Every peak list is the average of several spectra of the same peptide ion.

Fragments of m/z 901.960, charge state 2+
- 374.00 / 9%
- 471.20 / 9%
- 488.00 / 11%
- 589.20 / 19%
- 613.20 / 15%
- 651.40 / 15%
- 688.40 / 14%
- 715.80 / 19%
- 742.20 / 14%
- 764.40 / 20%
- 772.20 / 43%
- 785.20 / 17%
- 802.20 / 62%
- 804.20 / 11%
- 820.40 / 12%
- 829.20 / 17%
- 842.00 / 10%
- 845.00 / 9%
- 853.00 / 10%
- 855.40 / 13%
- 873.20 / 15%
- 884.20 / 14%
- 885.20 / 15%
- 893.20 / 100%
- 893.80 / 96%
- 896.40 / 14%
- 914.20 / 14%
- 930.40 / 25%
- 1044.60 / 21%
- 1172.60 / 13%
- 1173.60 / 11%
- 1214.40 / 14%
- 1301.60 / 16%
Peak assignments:
y3 +NLK 374.00
y4 +N 488.00
y5 +T 589.20
y6 +V 688.40
y7 +N 802.20
y8 +K 930.40
y10 +EL 1172.60
y11 +E 1301.60
y11++ 651.40
y12++ +E 715.80
b8 873.20
b11 +KNV 1214.40
y4-NH3 471.20
y7-NH3 785.20
b6-H2O 613.20
b7-H2O 742.20
b8-H2O 855.40
y13++ or b14++ 772.20
parent-H2O++ 893.20
parent-NH3++ 893.80
y10 iso1 1173.60
Call: SGDLEEELKNVTNNLK (confident, 99%)
PTMs: none; Residues whose order the peaks leave open: S1-L4, E7-L8, N14-K16

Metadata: The analysed material came from Danio rerio. Tandem mass spectra were obtained by CID. The fragment scans are low resolution (about ±0.5 m/z).